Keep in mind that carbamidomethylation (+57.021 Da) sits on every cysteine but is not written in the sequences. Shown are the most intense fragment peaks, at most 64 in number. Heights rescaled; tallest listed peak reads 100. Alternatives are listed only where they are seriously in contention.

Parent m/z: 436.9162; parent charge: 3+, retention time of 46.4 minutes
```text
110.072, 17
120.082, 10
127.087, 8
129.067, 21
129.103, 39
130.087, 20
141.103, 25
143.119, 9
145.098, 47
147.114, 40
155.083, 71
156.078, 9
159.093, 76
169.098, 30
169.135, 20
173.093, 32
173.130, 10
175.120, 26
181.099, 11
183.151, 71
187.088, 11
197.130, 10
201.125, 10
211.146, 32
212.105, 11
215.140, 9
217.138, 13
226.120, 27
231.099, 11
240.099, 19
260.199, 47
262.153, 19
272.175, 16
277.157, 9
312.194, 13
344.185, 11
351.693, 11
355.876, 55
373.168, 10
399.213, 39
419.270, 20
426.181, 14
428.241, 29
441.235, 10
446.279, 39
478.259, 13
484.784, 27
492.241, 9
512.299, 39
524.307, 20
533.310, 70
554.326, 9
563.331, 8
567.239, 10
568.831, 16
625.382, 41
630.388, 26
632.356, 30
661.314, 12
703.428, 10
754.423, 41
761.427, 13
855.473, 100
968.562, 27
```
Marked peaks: 175.120 (y1 +R) | 262.153 (y2 +S) | 399.213 (y3 +H) | 512.299 (y4 +L) | 625.382 (y5 +L) | 754.423 (y6 +E) | 855.473 (y7 +T) | 428.241 (y7^2) | 968.562 (y8 +L) | 484.784 (y8^2) | 533.310 (y9^2 +P) | 355.876 (y9^3) | 568.831 (y10^2 +A) | 173.093 (b2 +AT) | 524.307 (y9-18^2) | 155.083 (b2-18) | 226.120 (b3-18) | 145.098 (a2) | 141.103 (internal-AP-28) | 169.098 (internal-AP) | 183.151 (internal-PL-28) | 197.130 (internal-LT-18) | 211.146 (internal-PL) | 215.140 (internal-LT) | 231.099 (internal-TE) | 312.194 (internal-PLT) | 344.185 (internal-LTE) | 441.235 (internal-PLTE) | 554.326 (internal-PLTEL) | 110.072 (Imm-H)
Ranked matches:
1. ATAPLTELLHSR: firm, 99%
PTMs: none
Formula: C57H97N17O18
Theoretical neutral mass: 1307.7197 Da
Mass error: +5.4 ppm
Protein: Catenin beta-1 (CTNNB1, P35222)
Taxon: Homo sapiens
Stretches of unproven order: A1-T2

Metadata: Species of origin: Homo sapiens. Ions fragmented via HCD.